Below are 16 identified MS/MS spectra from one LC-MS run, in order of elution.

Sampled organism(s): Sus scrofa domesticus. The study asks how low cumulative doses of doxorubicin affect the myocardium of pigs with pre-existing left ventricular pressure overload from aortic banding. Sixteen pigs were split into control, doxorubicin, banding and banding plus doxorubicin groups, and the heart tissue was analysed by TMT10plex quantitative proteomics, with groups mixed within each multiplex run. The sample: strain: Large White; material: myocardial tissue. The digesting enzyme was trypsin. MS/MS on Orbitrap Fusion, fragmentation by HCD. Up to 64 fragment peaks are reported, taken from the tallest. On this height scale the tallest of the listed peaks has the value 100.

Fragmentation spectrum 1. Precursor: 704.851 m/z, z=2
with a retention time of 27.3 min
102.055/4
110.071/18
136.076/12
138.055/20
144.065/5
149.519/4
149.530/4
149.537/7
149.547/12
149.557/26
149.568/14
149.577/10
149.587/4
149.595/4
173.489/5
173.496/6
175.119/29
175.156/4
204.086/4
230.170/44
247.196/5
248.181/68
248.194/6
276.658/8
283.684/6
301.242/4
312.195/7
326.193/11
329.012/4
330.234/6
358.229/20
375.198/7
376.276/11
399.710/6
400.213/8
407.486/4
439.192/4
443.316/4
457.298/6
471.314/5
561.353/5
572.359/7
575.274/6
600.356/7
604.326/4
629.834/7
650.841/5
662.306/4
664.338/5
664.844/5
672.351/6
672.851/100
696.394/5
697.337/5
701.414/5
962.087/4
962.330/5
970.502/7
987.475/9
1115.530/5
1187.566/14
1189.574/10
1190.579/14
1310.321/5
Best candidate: (tmt)-QLEM(ox)SAEAER
Match confidence: probable, 90%
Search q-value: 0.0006
Fragment annotation: immonium E (102.055), y1 (175.119), cleaved tag (230.170), a1 (330.234), b1 (358.229), y3 (375.198), a2 (443.316), b2 (471.314), a3 (572.359), y5 (575.274), b3 (600.356), y6 (662.306), precursor-CH4SO 2+ (672.851), b7-CH4SO (970.502), y9-CH4SO (987.475)

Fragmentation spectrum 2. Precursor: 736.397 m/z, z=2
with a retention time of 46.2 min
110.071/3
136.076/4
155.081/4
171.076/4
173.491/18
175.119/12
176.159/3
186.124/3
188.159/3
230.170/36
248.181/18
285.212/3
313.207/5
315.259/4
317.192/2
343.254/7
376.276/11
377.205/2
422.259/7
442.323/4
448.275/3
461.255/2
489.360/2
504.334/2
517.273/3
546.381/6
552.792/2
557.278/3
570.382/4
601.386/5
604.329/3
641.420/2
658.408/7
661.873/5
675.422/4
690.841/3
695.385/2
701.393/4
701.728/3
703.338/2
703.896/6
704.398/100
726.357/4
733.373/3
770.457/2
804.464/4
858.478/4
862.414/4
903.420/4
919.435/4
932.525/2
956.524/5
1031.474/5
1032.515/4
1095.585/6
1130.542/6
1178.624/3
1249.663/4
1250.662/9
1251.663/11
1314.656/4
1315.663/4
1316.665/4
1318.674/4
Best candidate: (tmt)-M(ox)YQEEGLK(tmt)
Match confidence: probable, 90%
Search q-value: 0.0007
Fragment annotation: immonium Y (136.076), cleaved tag (230.170), y1 (376.276), b1 (377.205), y2 (489.360), y3 (546.381), b3-CH4SO (604.329), y4 (675.422), precursor-CH4SO 2+ (704.398), b4-CH4SO (733.373), y5 (804.464), b5-CH4SO (862.414), b6-CH4SO (919.435), y6 (932.525), b7-CH4SO (1032.515), y7 (1095.585)
Another precursor seems to contribute: (tmt)-IVQAEGEAEAAR [z=2] - y1 (175.119), y3 (317.192), b2 (442.323), y5 (517.273), b3 (570.382), b4 (641.420), y7 (703.338), b5 (770.457), y9 (903.420), b7 (956.524), y10 (1031.474), y11 (1130.542)

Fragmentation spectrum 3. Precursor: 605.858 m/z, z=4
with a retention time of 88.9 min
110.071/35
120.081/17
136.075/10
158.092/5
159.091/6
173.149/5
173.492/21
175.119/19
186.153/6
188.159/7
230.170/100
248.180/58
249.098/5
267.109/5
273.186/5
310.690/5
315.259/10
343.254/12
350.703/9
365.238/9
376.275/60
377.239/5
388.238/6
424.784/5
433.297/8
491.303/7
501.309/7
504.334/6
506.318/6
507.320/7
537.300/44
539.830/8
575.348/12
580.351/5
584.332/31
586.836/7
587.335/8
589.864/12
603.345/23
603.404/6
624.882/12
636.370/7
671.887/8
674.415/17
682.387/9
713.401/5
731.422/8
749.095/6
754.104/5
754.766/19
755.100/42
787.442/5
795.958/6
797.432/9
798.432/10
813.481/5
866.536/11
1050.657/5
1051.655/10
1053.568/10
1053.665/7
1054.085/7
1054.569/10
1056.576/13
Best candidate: (tmt)-FSRPLQDVVATEK(tmt)DK(tmt)
Match confidence: secure, 99%
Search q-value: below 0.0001
Fragment annotation: immonium F (120.081), cleaved tag (230.170), b3 2+ (310.690), b4-NH3 2+ (350.703), y1 (376.275), b1 (377.239), y3 2+ (424.784), y2 (491.303), b7 2+ (537.300), y5 2+ (539.830), y6 2+ (575.348), b8 2+ (586.836), b8 2+ iso1 (587.335), b3-NH3 (603.345), y7 2+ (624.882), b9 2+ (636.370), b10 2+ (671.887), y8 2+ (674.415), b14 3+ (682.387), b11-H2O 2+ (713.401), y10-NH3 2+ (787.442), y10 2+ (795.958), b5-NH3 (813.481), b7-NH3 (1056.576)

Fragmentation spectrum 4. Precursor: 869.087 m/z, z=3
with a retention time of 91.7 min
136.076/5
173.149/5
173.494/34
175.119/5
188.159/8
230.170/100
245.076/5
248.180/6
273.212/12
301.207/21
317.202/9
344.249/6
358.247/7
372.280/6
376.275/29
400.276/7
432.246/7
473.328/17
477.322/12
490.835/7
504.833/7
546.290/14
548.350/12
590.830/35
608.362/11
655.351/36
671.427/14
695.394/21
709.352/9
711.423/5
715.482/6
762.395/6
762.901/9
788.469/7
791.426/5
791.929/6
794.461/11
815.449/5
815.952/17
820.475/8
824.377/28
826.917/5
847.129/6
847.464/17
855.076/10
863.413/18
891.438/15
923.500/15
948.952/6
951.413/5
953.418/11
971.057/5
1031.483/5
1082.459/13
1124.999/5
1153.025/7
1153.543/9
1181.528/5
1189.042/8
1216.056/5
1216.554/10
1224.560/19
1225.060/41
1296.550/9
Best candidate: (tmt)-AMNYDEEVDETREVSMTK(tmt)
Match confidence: secure, 99%
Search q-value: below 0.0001
Fragment annotation: immonium Y (136.076), cleaved tag (230.170), internal DE (245.076), a1 (273.212), b1 (301.207), y1 (376.275), b2 (432.246), y2 (477.322), b3 (546.290), y8 2+ (590.830), y3 (608.362), y9 2+ (655.351), y4 (695.394), b4 (709.352), y11 2+ (762.395), y11 2+ iso1 (762.901), y5 (794.461), b5 (824.377), y12 2+ (826.917), precursor-NH3 3+ (863.413), y13 2+ (891.438), y6 (923.500), y14 2+ (948.952), b6 (953.418), b7 (1082.459), y17 2+ (1153.025), b8 (1181.528), b9 (1296.550)

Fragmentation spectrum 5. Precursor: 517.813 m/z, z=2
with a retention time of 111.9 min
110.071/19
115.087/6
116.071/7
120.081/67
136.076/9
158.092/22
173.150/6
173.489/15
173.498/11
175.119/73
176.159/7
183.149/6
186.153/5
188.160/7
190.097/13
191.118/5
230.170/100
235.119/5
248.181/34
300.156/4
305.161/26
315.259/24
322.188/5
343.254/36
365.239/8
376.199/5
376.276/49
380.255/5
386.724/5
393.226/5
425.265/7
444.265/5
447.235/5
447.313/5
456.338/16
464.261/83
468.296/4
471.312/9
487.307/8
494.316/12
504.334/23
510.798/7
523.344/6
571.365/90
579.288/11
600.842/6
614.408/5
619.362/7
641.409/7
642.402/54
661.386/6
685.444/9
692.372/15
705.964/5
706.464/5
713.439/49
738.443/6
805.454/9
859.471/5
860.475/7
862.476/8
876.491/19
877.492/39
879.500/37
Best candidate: (tmt)-LLDAAFR
Match confidence: secure, 99%
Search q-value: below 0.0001
Fragment annotation: immonium F (120.081), y1-NH3 (158.092), y1 (175.119), cleaved tag (230.170), internal LDA (300.156), y2-NH3 (305.161), a1 (315.259), y2 (322.188), b1 (343.254), y3-NH3 (376.199), y3 (393.226), y4-NH3 (447.235), b2 (456.338), y4 (464.261), b3 (571.365), y5 (579.288), a4 (614.408), b4 (642.402), a5 (685.444), y6 (692.372), b5 (713.439)

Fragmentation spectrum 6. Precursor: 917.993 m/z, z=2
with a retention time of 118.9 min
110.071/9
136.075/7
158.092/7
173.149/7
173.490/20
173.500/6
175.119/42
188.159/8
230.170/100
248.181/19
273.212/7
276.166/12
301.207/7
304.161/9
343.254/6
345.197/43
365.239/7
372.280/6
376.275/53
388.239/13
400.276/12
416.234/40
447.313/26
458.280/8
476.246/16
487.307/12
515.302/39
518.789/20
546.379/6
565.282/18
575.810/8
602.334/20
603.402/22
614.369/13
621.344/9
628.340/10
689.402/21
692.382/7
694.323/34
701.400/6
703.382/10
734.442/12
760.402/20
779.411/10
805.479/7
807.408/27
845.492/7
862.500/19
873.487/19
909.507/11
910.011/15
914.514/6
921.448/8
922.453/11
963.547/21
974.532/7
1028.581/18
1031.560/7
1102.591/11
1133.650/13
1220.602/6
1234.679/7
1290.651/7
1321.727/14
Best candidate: (tmt)-GYDEIPLEPTDK(tmt)
Match confidence: probable, 90%
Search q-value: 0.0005
Fragment annotation: immonium Y (136.075), cleaved tag (230.170), y1 (376.275), b3 (565.282), y4 (689.402), b4 (694.323), a5 (779.411), b5 (807.408), y7 (1028.581)
Another precursor seems to contribute: (tmt)-DAVSTGLTGAMGVAK(tmt) [z=2] - b2 (416.234), y2 (447.313), b3 (515.302), y3 (546.379), b4 (602.334), y4 (603.402), b5 (703.382), y5 (734.442), b6 (760.402), y6 (805.479), y7 (862.500), b7 (873.487), y8 (963.547), b8 (974.532), b9 (1031.560), b10 (1102.591), y10 (1133.650), b12 (1290.651), y12 (1321.727)

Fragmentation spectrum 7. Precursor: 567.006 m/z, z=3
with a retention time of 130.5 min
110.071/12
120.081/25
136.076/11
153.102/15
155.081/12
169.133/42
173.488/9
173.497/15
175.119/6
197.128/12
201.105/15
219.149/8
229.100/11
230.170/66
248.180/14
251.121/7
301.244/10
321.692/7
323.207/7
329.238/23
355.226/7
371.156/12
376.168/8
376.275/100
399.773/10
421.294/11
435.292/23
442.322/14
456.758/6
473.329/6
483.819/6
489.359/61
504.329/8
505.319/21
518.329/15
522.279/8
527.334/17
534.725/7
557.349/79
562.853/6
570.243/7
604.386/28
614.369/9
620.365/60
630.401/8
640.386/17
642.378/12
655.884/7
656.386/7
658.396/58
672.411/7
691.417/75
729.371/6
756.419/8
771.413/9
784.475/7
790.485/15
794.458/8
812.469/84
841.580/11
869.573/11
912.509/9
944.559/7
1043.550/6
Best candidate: (tmt)-VLDTPGPVSDLK(tmt)
Match confidence: secure, 99%
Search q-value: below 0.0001
Fragment annotation: internal PG (155.081), internal PV-CO (169.133), internal PV (197.128), cleaved tag (230.170), a1 (301.244), b1 (329.238), internal DTPG (371.156), y1 (376.275), b2 (442.322), y2 (489.359), b3 (557.349), y3 (604.386), a4 (630.401), b4-H2O (640.386), b4 (658.396), y4 (691.417), a6 (784.475), y5 (790.485), b6-H2O (794.458), b6 (812.469), y7 (944.559)

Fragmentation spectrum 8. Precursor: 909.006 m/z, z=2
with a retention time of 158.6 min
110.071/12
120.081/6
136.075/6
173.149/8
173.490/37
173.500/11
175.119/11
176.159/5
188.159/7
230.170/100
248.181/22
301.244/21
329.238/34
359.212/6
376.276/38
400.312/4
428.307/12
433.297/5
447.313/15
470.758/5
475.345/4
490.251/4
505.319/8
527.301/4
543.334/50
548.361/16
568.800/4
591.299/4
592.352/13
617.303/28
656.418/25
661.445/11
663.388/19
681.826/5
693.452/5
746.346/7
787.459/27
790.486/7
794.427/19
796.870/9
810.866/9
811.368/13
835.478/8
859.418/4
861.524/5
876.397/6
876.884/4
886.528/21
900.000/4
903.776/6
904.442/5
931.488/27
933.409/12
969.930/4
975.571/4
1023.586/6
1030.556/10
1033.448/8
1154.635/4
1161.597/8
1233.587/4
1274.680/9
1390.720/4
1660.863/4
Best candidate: (tmt)-VVDLMVHMASK(tmt)E
Match confidence: secure, 99%
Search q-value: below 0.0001
Fragment annotation: immonium H (110.071), cleaved tag (230.170), a1 (301.244), b1 (329.238), a2 (400.312), b2 (428.307), y2 (505.319), b3 (543.334), y3 (592.352), b4 (656.418), y4 (663.388), b5 (787.459), y5 (794.427), b11 2+ (835.478), b6 (886.528), precursor-H2O 2+ (900.000), y6 (931.488), b7 (1023.586), y7 (1030.556), b8 (1154.635), y8 (1161.597), y9 (1274.680)
Another precursor seems to contribute: (tmt)-EMTERLEDEEEMNAELTAK(tmt) [z=3] - y1 (376.276), y2 (447.313), b2 (490.251), y3 (548.361), b3 (591.299), y4 (661.445), y5 (790.486), y6 (861.524), y7 (975.571)

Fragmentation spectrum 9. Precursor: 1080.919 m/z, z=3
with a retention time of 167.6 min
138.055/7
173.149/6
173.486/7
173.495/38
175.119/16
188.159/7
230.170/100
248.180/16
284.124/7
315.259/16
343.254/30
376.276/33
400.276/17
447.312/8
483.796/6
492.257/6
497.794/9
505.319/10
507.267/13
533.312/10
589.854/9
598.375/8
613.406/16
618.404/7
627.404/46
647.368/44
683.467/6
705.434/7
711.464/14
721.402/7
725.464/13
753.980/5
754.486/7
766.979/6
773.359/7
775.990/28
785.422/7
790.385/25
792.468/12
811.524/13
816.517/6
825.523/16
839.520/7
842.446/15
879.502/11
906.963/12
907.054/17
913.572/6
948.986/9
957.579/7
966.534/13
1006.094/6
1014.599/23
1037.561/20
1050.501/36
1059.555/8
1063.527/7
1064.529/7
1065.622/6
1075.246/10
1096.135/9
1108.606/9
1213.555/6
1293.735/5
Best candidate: (tmt)-LGPTLQGK(tmt)PVTVYTNYPYPGEAFNR
Match confidence: secure, 99%
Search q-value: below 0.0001
Fragment annotation: y1 (175.119), cleaved tag (230.170), internal PGE (284.124), a1 (315.259), b1 (343.254), b2 (400.276), y4 (507.267), b4 (598.375), b8-H2O 2+ (618.404), b8 2+ (627.404), a5 (683.467), b5 (711.464), b10 2+ (725.464), b11-H2O 2+ (766.979), y7-NH3 (773.359), b11 2+ (775.990), y7 (790.385), a6 (811.524), b12-H2O 2+ (816.517), b12 2+ (825.523), b6 (839.520), b13 2+ (907.054), b14 2+ (957.579), b15-NH3 2+ (1006.094), b15 2+ (1014.599), y9 (1050.501), precursor-NH3 3+ (1075.246), b16 2+ (1096.135), y10 (1213.555)

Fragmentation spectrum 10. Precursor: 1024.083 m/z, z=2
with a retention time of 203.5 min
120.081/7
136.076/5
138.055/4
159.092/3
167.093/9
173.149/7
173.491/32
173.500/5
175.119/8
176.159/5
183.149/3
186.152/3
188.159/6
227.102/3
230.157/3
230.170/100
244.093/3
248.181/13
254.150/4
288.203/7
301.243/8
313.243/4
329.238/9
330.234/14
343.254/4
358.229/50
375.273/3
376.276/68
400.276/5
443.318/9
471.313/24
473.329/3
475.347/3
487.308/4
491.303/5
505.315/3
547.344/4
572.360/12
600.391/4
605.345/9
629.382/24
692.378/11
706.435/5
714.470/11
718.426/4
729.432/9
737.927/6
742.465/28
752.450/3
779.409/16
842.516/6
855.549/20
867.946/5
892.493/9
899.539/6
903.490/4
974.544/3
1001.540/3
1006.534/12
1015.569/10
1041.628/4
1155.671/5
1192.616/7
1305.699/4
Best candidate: (tmt)-QITGLLWNLSSNDK(tmt)
Match confidence: secure, 99%
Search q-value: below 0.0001
Fragment annotation: immonium W (159.092), cleaved tag (230.170), a1 (330.234), b1 (358.229), y1 (376.276), a2 (443.318), b2 (471.313), y2 (491.303), b3 (572.360), y3 (605.345), b4 (629.382), y4 (692.378), a5 (714.470), b5 (742.465), y5 (779.409), b6 (855.549), y6 (892.493), y7 (1006.534), precursor-NH3 2+ (1015.569), b7 (1041.628), b8 (1155.671), y8 (1192.616), y9 (1305.699)

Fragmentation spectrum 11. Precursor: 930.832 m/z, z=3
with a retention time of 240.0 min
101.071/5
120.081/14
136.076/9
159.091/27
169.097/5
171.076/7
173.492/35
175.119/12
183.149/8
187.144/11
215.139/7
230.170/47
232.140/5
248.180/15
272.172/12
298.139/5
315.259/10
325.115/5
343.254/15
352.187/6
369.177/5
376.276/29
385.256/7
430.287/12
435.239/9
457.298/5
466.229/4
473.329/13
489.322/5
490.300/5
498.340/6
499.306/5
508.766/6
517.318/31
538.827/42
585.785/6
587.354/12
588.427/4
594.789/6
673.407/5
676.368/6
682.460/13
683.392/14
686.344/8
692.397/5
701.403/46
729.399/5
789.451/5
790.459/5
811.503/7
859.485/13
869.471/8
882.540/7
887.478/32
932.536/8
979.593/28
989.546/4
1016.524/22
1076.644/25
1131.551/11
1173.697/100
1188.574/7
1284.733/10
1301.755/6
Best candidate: (tmt)-LSSPSWEDGSTLQPPPAEALLLPR
Match confidence: secure, 99%
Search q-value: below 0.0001
Fragment annotation: immonium Q (101.071), immonium W (159.091), internal PA (169.097), y1 (175.119), internal TL-CO (187.144), internal TL (215.139), cleaved tag (230.170), y2 (272.172), internal PAE (298.139), a1 (315.259), b1 (343.254), internal PAEA (369.177), y3 (385.256), b2 (430.287), internal PPAEA (466.229), a3 (489.322), y9 2+ (490.300), y4 (498.340), b3-H2O (499.306), b3 (517.318), y10 2+ (538.827), y11 2+ (587.354), a5 (673.407), y6 (682.460), b5-H2O (683.392), b5 (701.403), y7 (811.503), a6 (859.485), b6-H2O (869.471), y8 (882.540), b6 (887.478), y9 (979.593), b7 (1016.524), y10 (1076.644), b8 (1131.551), y11 (1173.697), b9 (1188.574), y12-NH3 (1284.733), y12 (1301.755)

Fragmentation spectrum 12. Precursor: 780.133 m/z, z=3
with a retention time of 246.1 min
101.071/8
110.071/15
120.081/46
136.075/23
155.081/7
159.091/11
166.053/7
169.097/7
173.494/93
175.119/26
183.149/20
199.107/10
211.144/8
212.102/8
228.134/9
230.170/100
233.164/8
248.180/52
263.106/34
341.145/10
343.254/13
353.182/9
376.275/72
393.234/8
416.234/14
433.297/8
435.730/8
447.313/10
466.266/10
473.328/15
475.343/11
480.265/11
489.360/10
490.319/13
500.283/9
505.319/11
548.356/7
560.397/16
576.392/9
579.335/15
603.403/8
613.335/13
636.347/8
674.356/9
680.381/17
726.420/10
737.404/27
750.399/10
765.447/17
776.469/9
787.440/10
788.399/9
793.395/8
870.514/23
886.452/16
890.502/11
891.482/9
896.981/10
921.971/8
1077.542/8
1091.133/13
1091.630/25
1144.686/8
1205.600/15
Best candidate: (tmt)-ADFTEISK(tmt)IVTDLAK(tmt)
Match confidence: probable, 90%
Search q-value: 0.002
Fragment annotation: immonium F (120.081), cleaved tag (230.170), y1 (376.275), b2 (416.234), y2 (447.313), y3 (560.397), y5 (776.469), b5 (793.395)
Another precursor seems to contribute: (tmt)-YSVTGPGADQPPTGIFIINPISGQLSVTK(tmt)PLDR [z=5] - y1 (175.119), b2 (480.265), y4 (500.283), b3 (579.335), b4 (680.381), b5 (737.404), b7 (891.482), b9 (1077.542), y8 (1144.686), b10 (1205.600)

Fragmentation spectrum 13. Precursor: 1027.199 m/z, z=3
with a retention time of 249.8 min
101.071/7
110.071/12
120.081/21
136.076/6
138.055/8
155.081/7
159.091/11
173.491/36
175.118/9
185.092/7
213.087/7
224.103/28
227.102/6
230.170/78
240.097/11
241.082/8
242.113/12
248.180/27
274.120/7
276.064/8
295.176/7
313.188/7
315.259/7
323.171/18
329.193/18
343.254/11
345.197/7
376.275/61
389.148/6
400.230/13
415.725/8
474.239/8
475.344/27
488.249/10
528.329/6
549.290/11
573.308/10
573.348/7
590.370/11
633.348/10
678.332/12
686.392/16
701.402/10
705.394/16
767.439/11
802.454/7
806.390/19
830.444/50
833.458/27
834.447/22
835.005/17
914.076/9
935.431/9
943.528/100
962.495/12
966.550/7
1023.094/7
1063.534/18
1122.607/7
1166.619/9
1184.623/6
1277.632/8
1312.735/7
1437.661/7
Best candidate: (tmt)-TLEQELPGSVFVLC(cam)DVTQEDDVK(tmt)
Match confidence: secure, 98%
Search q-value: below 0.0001
Fragment annotation: immonium Q (101.071), immonium F (120.081), internal PGS-H2O (224.103), cleaved tag (230.170), internal PGS (242.113), y1 (376.275), internal LC(cam)D (389.148), y2 (475.344), internal PGSVF (488.249), y8-NH3 2+ (573.308), b3 (573.348), y3 (590.370), b4 (701.402), y4 (705.394), a5 (802.454), b5 (830.444), y5 (834.447), b6 (943.528), y6 (962.495), y7 (1063.534), b9-H2O (1166.619), b9 (1184.623), y9 (1277.632), y10 (1437.661)

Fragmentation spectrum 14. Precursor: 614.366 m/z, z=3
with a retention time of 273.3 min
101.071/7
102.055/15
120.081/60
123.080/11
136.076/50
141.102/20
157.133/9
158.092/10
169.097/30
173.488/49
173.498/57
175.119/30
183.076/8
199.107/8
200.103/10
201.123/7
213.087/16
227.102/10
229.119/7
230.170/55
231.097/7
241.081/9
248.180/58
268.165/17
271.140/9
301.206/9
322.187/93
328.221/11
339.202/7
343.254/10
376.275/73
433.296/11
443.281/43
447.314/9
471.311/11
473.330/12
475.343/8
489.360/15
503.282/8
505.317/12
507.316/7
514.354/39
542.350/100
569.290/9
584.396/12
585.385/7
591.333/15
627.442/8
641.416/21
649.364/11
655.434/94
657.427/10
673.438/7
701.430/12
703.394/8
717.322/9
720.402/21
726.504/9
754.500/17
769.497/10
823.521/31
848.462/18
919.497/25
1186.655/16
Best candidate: (tmt)-VNVIPAVAQAIVDFR
Match confidence: secure, 99%
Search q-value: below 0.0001
Fragment annotation: immonium Q (101.071), immonium F (120.081), internal PA-CO (141.102), y1-NH3 (158.092), internal PA (169.097), y1 (175.119), internal AQ (200.103), cleaved tag (230.170), internal PAV (268.165), internal AQA (271.140), y2 (322.187), internal PAVA (339.202), b2 (443.281), a3 (514.354), b3 (542.350), a4 (627.442), y5 (649.364), b4 (655.434), y6 (720.402), b6 (823.521), y7 (848.462), y8 (919.497), y11 (1186.655)

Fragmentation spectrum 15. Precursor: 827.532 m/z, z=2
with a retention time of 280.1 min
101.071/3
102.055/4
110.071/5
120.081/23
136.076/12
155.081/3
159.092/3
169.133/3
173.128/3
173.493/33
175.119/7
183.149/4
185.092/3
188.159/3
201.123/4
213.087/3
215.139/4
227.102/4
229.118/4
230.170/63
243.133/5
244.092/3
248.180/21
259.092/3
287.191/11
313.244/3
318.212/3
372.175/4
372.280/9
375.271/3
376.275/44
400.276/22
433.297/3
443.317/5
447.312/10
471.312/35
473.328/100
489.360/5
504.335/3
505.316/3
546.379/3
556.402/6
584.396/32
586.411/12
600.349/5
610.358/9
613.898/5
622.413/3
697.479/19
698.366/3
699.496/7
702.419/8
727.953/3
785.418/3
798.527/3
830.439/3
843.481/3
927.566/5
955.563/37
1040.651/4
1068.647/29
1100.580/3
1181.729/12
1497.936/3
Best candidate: (tmt)-GLALLEELLPK(tmt)
Match confidence: secure, 99%
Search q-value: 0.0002
Fragment annotation: immonium E (102.055), internal LE-CO (215.139), cleaved tag (230.170), internal LE (243.133), internal EE (259.092), b1 (287.191), internal LEE (372.175), a2 (372.280), y1 (376.275), b2 (400.276), a3 (443.317), b3 (471.312), y2 (473.328), a4 (556.402), b4 (584.396), y3 (586.411), b5 (697.479), y4 (699.496), a7 (927.566), b7 (955.563), a8 (1040.651), b8 (1068.647), b9 (1181.729)

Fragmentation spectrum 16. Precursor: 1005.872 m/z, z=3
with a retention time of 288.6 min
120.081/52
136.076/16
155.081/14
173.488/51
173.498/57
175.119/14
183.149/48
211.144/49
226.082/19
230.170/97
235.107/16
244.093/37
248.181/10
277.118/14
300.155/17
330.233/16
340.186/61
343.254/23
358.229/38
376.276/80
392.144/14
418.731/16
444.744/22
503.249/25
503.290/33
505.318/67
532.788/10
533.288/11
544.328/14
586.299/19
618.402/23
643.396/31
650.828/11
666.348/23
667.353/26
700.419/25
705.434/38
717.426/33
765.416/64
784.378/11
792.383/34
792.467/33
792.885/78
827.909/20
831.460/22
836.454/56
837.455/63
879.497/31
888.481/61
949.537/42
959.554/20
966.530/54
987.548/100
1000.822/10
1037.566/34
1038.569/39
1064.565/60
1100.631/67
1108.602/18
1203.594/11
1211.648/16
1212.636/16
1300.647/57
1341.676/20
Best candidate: (tmt)-SNLVGMGVIPLEYLPGENADTLGLTGR
Match confidence: probable, 90%
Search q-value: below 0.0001
Fragment annotation: immonium Y (136.076), y1 (175.119), cleaved tag (230.170), internal PLE (340.186), internal PLEY (503.249), y5 (503.290), b3 (544.328), b4 (643.396), y13 2+ (650.828), b5 (700.419), y7 (717.426), b6 (831.460), b7 (888.481), a8 (959.554), b8 (987.548), y20 2+ (1064.565), b9 (1100.631), y12 (1203.594), y13 (1300.647)